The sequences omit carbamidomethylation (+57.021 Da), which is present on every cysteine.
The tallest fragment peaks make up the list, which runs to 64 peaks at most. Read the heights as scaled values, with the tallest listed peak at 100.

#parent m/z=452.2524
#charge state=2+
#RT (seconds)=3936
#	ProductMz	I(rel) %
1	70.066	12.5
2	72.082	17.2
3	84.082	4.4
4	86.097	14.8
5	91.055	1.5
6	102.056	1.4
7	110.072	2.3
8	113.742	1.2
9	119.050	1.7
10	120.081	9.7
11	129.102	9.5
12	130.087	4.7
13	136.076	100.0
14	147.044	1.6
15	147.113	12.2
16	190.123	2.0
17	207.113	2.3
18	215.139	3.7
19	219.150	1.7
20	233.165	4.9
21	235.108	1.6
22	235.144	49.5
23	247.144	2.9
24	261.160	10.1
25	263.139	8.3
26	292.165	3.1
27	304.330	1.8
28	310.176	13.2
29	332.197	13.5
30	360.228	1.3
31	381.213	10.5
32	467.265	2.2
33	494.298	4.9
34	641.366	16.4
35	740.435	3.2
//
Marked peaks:
136.076: Imm-Y
235.144: a2
72.082: Imm-V
641.366: y5
86.097: Imm-L/I
332.197: internal FLA
310.176: y2
147.113: y1
381.213: y3
261.160: internal FL
120.081: Imm-F
129.102: y1-H2O
263.139: b2
494.298: y4
233.165: internal FL-CO
130.087: y1-NH3
84.082: Imm-K-NH3
740.435: y6
292.165: y2-H2O
247.144: internal VF
207.113: internal AY-CO
219.150: internal VF-CO
235.108: internal AY
360.228: internal VFL
Best candidate: YVFLAYK (firm, 99%)
Mods: none
Chemical formula: C47H66N8O10
Calculated mass: 902.4902 Da
Matched intensity: 91%
Backbone bonds with an ion: 6 of 6
Neutral mass: 902.490 Da
Order taken from the database: none

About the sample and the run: Protease: trypsin. Acquisition instrument: Q Exactive.